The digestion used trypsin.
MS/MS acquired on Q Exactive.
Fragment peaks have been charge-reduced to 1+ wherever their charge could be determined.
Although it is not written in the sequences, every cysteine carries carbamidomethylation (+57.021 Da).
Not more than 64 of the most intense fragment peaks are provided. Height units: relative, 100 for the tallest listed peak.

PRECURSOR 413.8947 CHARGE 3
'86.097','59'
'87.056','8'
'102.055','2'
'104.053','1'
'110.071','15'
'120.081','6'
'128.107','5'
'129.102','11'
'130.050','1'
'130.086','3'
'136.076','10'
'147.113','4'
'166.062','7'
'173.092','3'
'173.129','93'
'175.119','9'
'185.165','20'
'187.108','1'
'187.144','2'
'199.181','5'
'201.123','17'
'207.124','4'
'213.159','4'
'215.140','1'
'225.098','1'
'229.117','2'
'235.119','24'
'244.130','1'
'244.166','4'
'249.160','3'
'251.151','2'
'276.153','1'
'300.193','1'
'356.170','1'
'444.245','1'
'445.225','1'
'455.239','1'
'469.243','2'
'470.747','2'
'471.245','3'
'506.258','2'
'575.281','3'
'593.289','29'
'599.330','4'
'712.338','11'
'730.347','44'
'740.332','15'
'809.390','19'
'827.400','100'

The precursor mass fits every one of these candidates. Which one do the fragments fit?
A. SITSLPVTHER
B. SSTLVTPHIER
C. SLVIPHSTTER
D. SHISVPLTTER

Select C (SLVIPHSTTER).

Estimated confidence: very high, 99%
Fragment matches:
175.119 → y1
506.258 → y4
593.289 → y5
730.347 → y6
827.400 → y7
470.747 → y8 2+
201.123 → b2
300.193 → b3
575.281 → y5-H2O
712.338 → y6-H2O
809.390 → y7-H2O
173.129 → a2
185.165 → int(LV-CO)
207.124 → int(PH-CO)
213.159 → int(LV)
225.098 → int(HS)
235.119 → int(PH)
86.097 → imm(L/I)
102.055 → imm(E)
110.071 → imm(H)